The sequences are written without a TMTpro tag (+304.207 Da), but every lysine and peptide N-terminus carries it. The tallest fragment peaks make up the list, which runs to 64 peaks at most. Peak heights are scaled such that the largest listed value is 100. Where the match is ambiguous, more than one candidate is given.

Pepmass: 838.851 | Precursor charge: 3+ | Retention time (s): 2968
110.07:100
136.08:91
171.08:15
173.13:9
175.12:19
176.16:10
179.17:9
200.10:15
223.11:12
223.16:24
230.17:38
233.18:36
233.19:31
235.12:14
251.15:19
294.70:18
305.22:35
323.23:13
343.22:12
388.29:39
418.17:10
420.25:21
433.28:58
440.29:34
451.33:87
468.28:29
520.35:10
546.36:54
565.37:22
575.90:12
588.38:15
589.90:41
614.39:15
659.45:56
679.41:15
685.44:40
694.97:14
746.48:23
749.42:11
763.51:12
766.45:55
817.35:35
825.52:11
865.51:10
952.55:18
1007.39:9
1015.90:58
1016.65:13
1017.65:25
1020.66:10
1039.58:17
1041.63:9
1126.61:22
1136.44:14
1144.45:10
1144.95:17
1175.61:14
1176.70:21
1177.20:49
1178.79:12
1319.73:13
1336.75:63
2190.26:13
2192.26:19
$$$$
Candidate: QLISKPLSSSVSNNK
Confidence: confident
Close rivals: none
Modifications: only the fixed ones; Chemical formula: C92[13C]21H195N23[15N]6O33; Cleavages seen: 13 of 14; Source protein: YTH domain-containing protein 1 (Ythdc1, E9Q5K9); Protein positions: 68-82; Precursor neutral mass: 2513.531 Da; Order not shown by the fragments: P6-L7
Explained peaks:
- intact tag, 305.22
- b1, 433.28
- y1, 451.33
- b2, 546.36
- y2, 565.37
- b5^2, 589.90
- b3, 659.45
- y3, 679.41
- b7^2, 694.97
- b4, 746.48
- y4-17, 749.42
- y4, 766.45
- b10^2, 825.52
- y5, 865.51
- y6, 952.55
- y7, 1039.58
- y14^2, 1041.63
- y8, 1126.61
- b5, 1178.79
- y10-17, 1319.73
- y10, 1336.75

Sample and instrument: organism=Mus musculus. Conditions of this sample: material: whole brain. Protease for the digest: trypsin. Fragment spectra were generated by HCD and measured on Q Exactive HF-X.